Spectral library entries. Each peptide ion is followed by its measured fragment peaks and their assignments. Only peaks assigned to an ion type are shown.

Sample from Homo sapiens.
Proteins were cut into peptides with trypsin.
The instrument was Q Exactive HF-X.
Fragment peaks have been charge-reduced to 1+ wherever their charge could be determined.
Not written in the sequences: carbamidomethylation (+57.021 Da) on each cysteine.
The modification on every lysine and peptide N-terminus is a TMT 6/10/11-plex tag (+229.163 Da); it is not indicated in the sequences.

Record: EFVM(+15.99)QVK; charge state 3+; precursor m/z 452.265
[
> 101.071, 111 (imm. Q)
> 102.055, 28 (imm. E)
> 120.081, 173 (imm. F)
> 230.171, 532 (intact tag)
> 276.102, 27 (internal M(+15.99)Q)
> 331.219, 90 (a1)
> 359.214, 506 (b1)
> 376.277, 1000 (y1)
> 475.345, 343 (y2)
> 478.287, 214 (a2)
> 506.282, 920 (b2)
> 577.356, 162 (a3)
> 585.394, 59 (y3-H2O)
> 586.377, 231 (y3-NH3)
> 603.404, 127 (y3)
> 605.351, 658 (b3)
> 688.388, 72 (b4-CH4SO)
> 752.387, 85 (b4)
> 816.447, 77 (b5-CH4SO)
]
Estimated confidence: almost certain

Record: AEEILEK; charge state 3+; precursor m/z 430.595
[
> 102.055, 81 (imm. E)
> 215.140, 38 (internal EI-CO)
> 230.171, 245 (intact tag)
> 243.135, 13 (internal EI)
> 244.158, 44 (y2-H2O^2)
> 273.213, 42 (a1)
> 301.209, 117 (b1)
> 359.250, 12 (y1-NH3)
> 376.277, 475 (y1)
> 402.256, 74 (a2)
> 487.309, 119 (y2-H2O)
> 505.320, 563 (y2)
> 531.299, 299 (a3)
> 559.294, 1000 (b3)
> 618.404, 173 (y3)
> 644.384, 109 (a4)
> 672.378, 217 (b4)
> 785.465, 12 (b5)
]
Estimated confidence: highly likely

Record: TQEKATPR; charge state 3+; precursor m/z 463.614
[
> 102.055, 18 (imm. E)
> 112.087, 44 (imm. R-NH3)
> 158.093, 49 (y1-NH3)
> 175.119, 194 (y1)
> 230.171, 213 (intact tag)
> 255.146, 93 (y2-NH3)
> 272.173, 24 (y2)
> 331.219, 58 (b1)
> 401.262, 26 (y5^2)
> 459.277, 46 (b2)
> 473.293, 51 (b4^2)
> 529.812, 43 (y7^2)
> 559.335, 50 (b6^2)
> 1016.616, 132 (b5)
> 1388.828, 1000 (prec)
]
Estimated confidence: almost certain